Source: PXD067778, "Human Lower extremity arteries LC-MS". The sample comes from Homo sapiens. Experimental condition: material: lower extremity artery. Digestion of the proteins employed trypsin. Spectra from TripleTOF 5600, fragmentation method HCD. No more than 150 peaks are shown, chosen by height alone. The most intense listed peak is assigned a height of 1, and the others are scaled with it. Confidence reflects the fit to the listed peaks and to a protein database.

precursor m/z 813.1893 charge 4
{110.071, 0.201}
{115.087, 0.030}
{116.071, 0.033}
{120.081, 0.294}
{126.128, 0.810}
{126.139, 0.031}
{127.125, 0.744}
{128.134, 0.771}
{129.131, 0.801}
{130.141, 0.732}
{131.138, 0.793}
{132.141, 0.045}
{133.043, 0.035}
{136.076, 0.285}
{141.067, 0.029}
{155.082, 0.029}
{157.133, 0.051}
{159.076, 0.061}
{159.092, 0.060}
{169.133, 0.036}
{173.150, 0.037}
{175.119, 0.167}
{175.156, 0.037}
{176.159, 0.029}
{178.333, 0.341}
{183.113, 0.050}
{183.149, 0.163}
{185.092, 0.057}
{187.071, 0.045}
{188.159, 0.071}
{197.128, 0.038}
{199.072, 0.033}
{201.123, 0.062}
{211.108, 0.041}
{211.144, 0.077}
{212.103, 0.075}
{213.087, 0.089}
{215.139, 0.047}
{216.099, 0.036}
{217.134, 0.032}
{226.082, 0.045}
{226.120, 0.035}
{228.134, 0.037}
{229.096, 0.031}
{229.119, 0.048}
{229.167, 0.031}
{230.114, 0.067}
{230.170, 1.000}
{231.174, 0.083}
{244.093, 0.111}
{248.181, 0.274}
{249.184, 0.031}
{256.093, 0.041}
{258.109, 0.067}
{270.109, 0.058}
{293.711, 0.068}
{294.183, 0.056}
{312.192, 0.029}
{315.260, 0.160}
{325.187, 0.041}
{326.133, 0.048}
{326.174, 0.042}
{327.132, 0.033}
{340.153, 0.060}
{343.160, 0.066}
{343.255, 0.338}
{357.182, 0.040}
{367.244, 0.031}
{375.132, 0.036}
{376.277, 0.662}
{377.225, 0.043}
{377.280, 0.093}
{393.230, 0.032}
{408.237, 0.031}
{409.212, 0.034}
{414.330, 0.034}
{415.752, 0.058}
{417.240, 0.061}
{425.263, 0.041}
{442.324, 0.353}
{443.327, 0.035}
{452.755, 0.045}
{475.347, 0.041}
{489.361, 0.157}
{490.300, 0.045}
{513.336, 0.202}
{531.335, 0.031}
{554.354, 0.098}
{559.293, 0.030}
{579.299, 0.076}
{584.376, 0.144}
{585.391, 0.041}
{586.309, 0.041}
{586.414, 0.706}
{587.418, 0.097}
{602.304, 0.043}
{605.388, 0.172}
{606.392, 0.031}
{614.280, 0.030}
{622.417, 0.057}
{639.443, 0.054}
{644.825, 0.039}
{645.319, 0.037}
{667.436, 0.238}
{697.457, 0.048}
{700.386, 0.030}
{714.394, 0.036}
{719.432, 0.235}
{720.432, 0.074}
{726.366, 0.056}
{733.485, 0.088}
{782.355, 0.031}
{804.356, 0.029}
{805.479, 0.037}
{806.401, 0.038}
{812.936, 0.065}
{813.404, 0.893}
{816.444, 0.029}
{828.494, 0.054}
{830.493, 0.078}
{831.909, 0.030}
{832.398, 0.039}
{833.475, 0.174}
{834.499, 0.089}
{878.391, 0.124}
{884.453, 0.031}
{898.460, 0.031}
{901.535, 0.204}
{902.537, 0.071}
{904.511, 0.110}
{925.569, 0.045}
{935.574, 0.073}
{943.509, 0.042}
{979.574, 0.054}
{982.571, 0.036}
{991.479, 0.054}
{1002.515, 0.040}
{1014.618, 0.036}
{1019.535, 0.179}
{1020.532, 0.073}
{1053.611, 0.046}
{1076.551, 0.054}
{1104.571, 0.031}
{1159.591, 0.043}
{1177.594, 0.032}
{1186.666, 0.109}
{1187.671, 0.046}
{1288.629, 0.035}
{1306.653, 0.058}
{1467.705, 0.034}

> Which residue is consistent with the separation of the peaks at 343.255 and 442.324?
The spacing of 99.069 matches valine (V), whose residue mass is 99.068.

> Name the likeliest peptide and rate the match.
(tmt)-IVYNNADGTEINEVEVDPITTFPLK(tmt)
Conf.: almost certain

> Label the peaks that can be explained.
120.081 is Imm-F, 126.128 is tag reporter, 127.125 is tag reporter, 128.134 is tag reporter, 129.131 is tag reporter, 130.141 is tag reporter, 131.138 is tag reporter, 132.141 is tag reporter iso1, 136.076 is Imm-Y, 230.170 is whole tag, 231.174 is whole tag iso1, 244.093 is internal-ADG, 293.711 is y3^2, 294.183 is internal-PIT-H2O, 312.192 is internal-PIT, 315.260 is a1, 326.174 is internal-DPI, 343.160 is internal-NEV, 343.255 is b1, 367.244 is y4^2, 376.277 is y1, 377.280 is y1 iso1, 414.330 is a2, 442.324 is b2, 443.327 is b2 iso1, 489.361 is y2, 586.414 is y3, 587.418 is y3 iso1, 605.388 is b3, 606.392 is b3 iso1, 719.432 is b4, 720.432 is b4 iso1, 733.485 is y4, 805.479 is a5, 816.444 is b5-NH3, 833.475 is b5, 904.511 is b6, 935.574 is y6, 1002.515 is b7-NH3, 1019.535 is b7, 1020.532 is b7 iso1, 1076.551 is b8, 1159.591 is b9-H2O, 1288.629 is b10-H2O, 1306.653 is b10

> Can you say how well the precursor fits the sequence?
Theoretical m/z = 813.1878, thus error = +1.8 ppm.

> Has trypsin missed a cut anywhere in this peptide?
No missed sites.